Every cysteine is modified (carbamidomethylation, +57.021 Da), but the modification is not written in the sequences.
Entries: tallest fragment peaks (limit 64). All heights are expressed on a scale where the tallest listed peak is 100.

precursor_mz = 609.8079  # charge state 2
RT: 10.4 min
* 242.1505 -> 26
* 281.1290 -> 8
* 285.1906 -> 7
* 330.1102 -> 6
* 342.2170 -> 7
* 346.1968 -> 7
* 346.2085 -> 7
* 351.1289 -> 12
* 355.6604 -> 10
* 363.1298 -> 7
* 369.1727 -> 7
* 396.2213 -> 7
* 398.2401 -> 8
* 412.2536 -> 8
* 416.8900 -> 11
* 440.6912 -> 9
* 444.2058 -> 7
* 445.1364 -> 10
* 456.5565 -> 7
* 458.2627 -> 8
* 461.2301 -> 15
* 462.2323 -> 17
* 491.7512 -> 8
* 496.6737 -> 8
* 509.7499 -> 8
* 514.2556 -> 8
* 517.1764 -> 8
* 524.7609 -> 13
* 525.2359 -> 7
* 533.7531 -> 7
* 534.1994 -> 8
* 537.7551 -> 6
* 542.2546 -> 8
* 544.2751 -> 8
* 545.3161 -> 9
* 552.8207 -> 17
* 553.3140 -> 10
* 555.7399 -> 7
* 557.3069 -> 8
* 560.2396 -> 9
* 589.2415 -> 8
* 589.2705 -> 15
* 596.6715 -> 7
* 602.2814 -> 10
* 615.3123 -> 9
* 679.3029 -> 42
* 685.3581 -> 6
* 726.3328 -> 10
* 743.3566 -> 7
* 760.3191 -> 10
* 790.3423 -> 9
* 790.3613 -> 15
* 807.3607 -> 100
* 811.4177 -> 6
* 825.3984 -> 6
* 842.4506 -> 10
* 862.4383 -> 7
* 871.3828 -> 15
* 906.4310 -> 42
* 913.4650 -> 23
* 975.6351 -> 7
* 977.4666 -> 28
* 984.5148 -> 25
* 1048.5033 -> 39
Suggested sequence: AVAAVQAM(+15.99)DQAK
ID confidence: very high, 99%
Not ruled out: nothing close
Formula: C50H87N15O18S; Monoisotopic mass: 1217.6074 Da; Error: -5.1 ppm; Bond coverage: 7 of 11; From protein: RNA helicase (DHX58, G3N268); Position in protein: 509-520; Neutral mass: 1217.601 Da
Interpreted peaks: 242.1505 b3, 346.2085 y3, 412.2536 b5, 444.2058 y4-NH3, 461.2301 y4, 524.7609 y10^2+, 679.3029 y6, 790.3423 y7-NH3, 807.3607 y7, 906.4310 y8, 913.4650 y9-CH4SO, 977.4666 y9, 1048.5033 y10

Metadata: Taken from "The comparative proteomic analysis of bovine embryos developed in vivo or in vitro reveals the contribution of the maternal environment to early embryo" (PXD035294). The specimen is from Bos taurus. Experimental condition: material: pool of 4 embryos; time: 8-12 cell stage. Digest: trypsin. Measured on timsTOF.